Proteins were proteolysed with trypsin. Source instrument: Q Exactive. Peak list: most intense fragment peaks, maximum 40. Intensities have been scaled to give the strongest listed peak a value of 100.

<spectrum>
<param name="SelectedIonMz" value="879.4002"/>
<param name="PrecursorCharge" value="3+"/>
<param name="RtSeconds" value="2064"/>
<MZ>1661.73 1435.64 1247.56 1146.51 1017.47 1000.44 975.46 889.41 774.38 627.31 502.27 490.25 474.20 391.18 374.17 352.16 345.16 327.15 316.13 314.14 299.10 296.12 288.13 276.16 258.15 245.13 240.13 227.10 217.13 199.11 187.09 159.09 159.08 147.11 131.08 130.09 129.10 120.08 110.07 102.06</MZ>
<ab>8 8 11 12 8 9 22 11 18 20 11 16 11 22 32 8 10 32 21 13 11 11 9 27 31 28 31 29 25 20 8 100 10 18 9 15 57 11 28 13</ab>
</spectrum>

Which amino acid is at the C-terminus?
The residue is lysine (K).

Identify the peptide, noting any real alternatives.
GTWEKPFEPESTTEQDFHVDEK, probability 0.99

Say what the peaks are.
147.11: y1 | 276.16: y2 | 391.18: y3 | 490.25: y4 | 627.31: y5 | 774.38: y6 | 889.41: y7 | 1017.47: y8 | 1146.51: y9 | 1247.56: y10 | 1435.64: y12 | 1661.73: y14 | 159.08: b2 | 345.16: b3 | 474.20: b4 | 975.46: b8 | 129.10: y1-H2O | 130.09: y1-NH3 | 258.15: y2-H2O | 1000.44: y8-NH3 | 327.15: b3-H2O | 131.08: a2 | 199.11: internal EP-CO | 217.13: internal PF-CO | 227.10: internal EP | 245.13: internal PF | 288.13: internal TW | 296.12: internal PES-H2O | 314.14: internal PES | 316.13: internal WE | 352.16: internal HVD | 374.17: internal PFE | 502.27: internal EKPF | 102.06: imm. E | 110.07: imm. H | 120.08: imm. F | 159.09: imm. W

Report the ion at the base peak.
m/z 159.09 corresponds to imm. W, i.e. the immonium ion of tryptophan.

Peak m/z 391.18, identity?
m/z 391.18 = y3; the last 3 residues (DEK), charge 1+.

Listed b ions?
b2, b3, b4 and b8.